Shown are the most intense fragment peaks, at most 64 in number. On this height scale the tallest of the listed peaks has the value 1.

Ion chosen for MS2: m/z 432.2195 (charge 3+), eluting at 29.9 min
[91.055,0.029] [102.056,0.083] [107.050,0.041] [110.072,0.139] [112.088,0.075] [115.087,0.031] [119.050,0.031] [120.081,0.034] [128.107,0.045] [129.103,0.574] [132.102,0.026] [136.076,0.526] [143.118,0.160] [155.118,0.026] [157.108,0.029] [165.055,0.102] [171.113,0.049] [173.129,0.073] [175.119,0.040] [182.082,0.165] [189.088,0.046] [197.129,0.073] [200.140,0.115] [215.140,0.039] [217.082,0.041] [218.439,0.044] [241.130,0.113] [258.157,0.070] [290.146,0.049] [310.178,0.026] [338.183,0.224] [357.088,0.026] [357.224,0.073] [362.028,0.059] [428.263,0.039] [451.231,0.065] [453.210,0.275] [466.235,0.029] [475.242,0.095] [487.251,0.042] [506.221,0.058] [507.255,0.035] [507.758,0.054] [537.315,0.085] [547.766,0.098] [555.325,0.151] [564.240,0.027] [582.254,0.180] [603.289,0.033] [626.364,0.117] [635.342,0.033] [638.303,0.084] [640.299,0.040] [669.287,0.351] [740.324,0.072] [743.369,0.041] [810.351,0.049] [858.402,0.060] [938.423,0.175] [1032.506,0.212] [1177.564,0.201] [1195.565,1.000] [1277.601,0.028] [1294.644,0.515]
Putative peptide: VTRPTASEDRY (0.99)
PTMs: none; Chemical formula: C54H87N17O20; Calculated mass: 1293.6313 Da; Matched intensity: 61%; Bonds covered: 9 of 10; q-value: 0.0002; Protein's organism: Homo sapiens; Precursor neutral mass: 1293.637 Da; Residues whose order the peaks leave open: P4-T5
What each peak is:
[91.055,0.029] [?] [102.056,0.083] [imm(E)] [107.050,0.041] [?] [110.072,0.139] [?] [112.088,0.075] [imm(R-NH3)] [115.087,0.031] [?] [119.050,0.031] [?] [120.081,0.034] [?] [128.107,0.045] [?] [129.103,0.574] [?] [132.102,0.026] [?] [136.076,0.526] [imm(Y)] [143.118,0.160] [?] [155.118,0.026] [?] [157.108,0.029] [?] [165.055,0.102] [?] [171.113,0.049] [?] [173.129,0.073] [a2] [175.119,0.040] [?] [182.082,0.165] [y1] [189.088,0.046] [int. SE-CO] [197.129,0.073] [?] [200.140,0.115] [?] [215.140,0.039] [?] [217.082,0.041] [int. SE] [218.439,0.044] [?] [241.130,0.113] [?] [258.157,0.070] [int. TR] [290.146,0.049] [?] [310.178,0.026] [?] [338.183,0.224] [y2] [357.088,0.026] [?] [357.224,0.073] [b3] [362.028,0.059] [?] [428.263,0.039] [?] [451.231,0.065] [?] [453.210,0.275] [y3] [466.235,0.029] [?] [475.242,0.095] [?] [487.251,0.042] [?] [506.221,0.058] [?] [507.255,0.035] [?] [507.758,0.054] [?] [537.315,0.085] [b5-H2O] [547.766,0.098] [y9²⁺] [555.325,0.151] [b5] [564.240,0.027] [y4-H2O] [582.254,0.180] [y4] [603.289,0.033] [?] [626.364,0.117] [b6] [635.342,0.033] [?] [638.303,0.084] [?] [640.299,0.040] [?] [669.287,0.351] [y5] [740.324,0.072] [y6] [743.369,0.041] [?] [810.351,0.049] [?] [858.402,0.060] [?] [938.423,0.175] [y8] [1032.506,0.212] [?] [1177.564,0.201] [y10-H2O] [1195.565,1.000] [y10] [1277.601,0.028] [?] [1294.644,0.515] [p]

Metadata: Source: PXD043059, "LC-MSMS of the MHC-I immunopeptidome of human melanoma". The sample is from Homo sapiens. Sample details: extract: MHC class I immunoprecipitated peptides. Data were acquired on peptides that had not been treated with a protease. Tandem mass spectra were obtained on orbitrap.